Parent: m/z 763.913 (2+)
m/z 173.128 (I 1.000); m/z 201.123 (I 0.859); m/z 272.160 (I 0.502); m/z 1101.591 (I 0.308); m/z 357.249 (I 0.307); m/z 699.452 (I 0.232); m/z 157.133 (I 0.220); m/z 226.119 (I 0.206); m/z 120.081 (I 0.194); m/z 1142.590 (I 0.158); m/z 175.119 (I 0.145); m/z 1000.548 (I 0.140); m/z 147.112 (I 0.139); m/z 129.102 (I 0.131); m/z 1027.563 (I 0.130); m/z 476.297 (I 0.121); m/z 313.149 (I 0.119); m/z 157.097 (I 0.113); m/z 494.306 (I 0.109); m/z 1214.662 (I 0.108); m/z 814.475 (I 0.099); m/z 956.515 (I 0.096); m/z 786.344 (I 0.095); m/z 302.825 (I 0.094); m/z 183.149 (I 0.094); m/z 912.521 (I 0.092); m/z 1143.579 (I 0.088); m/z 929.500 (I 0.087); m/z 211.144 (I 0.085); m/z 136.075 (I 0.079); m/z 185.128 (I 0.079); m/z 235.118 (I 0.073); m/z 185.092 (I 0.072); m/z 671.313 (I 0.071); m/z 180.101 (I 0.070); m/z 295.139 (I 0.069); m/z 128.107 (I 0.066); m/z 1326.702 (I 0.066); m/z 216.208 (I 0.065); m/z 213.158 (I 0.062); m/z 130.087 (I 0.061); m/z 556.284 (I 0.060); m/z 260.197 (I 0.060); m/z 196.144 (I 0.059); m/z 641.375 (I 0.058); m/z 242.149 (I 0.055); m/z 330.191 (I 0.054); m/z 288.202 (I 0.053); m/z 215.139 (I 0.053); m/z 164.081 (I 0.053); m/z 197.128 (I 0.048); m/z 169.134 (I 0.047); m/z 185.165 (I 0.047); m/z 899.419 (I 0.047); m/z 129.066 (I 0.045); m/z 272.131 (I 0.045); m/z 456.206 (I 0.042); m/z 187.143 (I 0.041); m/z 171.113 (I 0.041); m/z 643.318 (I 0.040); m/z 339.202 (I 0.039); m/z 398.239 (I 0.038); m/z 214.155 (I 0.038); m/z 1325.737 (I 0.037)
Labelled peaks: {"y(1) +R": 175.12, "y(2) +L": 288.20, "y(6)": 699.45, "y(7) +D": 814.48, "y(8) +D": 929.50, "y(9) +A": 1000.55, "y(10) +T": 1101.59, "y(11) +I": 1214.66, "b(2) +SP": 185.09, "b(3) +Q": 313.15, "b(9)": 899.42, "b(3)-H2O": 295.14, "a(2)": 157.10}
Proposed sequence: SPQITADDAVIQLR, 0.99
Theoretical neutral mass: 1525.8100 Da
Explained intensity: 20%
Bonds covered: 10 of 13
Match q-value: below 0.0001
Protein's organism: Proteus mirabilis
Precursor neutral mass: 1525.811 Da
Stretches of unproven order: S1-P2, V10-Q12

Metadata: Organisms in this study: Candida albicans and Proteus mirabilis HI4320. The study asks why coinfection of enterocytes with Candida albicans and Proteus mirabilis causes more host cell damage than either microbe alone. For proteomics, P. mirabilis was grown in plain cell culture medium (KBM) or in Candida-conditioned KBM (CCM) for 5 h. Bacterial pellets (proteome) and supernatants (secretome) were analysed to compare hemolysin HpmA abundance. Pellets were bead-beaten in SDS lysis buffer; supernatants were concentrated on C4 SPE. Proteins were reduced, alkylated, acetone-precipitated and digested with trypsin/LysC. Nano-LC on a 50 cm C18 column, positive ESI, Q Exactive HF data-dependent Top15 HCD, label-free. Sample conditions: strain: HI4320; medium: KBM cell culture medium; treatment: none (unconditioned medium); time: 5 h. Proteins were subjected to digestion with trypsin. The experiment used Q Exactive HF as its mass spectrometer.